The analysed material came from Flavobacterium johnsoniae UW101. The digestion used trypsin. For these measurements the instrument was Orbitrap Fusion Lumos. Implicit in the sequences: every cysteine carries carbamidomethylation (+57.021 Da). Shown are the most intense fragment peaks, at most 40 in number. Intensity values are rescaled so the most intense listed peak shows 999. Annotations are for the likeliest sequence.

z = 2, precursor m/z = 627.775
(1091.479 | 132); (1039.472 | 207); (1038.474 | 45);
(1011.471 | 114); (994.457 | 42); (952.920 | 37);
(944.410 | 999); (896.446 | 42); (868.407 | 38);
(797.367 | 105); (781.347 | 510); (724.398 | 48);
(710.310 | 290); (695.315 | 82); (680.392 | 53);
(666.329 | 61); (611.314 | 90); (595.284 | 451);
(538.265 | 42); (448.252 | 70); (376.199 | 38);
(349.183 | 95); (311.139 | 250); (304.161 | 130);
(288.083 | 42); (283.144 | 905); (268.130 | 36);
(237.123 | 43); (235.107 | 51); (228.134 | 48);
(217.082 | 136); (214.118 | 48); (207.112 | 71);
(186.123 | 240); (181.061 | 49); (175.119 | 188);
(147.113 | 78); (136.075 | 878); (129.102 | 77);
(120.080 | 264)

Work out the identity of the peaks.
120.080: imm F | 136.075: imm Y | 175.119: y1 | 207.112: internal YA-28 | 235.107: internal YA | 283.144: a2 | 304.161: y2 | 311.139: b2 | 538.265: y4 | 595.284: y5 | 710.310: y6 | 781.347: y7 | 944.410: y8 | 1091.479: y9

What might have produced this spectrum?
YFYADGYAER, secure

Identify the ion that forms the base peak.
The ion y8 accounts for m/z 944.410: the last 8 residues (YADGYAER), charge 1+.

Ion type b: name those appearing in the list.
b2.

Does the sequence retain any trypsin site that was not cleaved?
None present.

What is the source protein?
Phosphoribosylaminoimidazole-succinocarboxamide synthase (purC, A5FGB9), residues 226 to 235.